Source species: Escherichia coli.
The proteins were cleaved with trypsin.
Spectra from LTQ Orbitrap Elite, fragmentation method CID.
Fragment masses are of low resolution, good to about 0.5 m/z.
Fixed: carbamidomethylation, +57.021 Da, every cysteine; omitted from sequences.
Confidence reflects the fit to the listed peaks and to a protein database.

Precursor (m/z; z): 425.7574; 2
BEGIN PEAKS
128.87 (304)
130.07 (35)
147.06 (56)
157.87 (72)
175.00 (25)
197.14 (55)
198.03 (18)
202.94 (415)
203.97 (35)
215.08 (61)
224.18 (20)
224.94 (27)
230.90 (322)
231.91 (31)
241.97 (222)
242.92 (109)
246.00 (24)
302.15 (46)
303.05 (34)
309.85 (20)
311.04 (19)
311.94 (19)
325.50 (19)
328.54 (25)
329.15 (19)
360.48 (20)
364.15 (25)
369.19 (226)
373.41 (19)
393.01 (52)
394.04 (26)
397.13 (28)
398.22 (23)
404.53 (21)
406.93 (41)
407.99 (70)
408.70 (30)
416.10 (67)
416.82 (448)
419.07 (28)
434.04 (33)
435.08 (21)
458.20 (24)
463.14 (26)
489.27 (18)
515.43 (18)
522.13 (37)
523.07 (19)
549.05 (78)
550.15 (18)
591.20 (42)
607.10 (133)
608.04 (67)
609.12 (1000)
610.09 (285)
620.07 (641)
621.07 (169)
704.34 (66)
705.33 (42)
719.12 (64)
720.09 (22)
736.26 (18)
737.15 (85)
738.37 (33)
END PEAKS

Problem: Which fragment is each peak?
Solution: 128.87 -> y1-18 | 147.06 -> y1 | 224.94 -> b2-17 | 241.97 -> b2 | 246.00 -> y2 | 369.19 -> y6^2+ | 393.01 -> y3 | 416.82 -> prec-18^2+ | 458.20 -> b4 | 522.13 -> y4 | 591.20 -> y5-18 | 609.12 -> y5 | 610.09 -> y5 isotope | 704.34 -> b6 | 737.15 -> y6

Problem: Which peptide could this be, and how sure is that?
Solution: LKSEFVK, 99%

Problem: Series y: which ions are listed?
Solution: y1, y2, y3, y4, y5 and y6.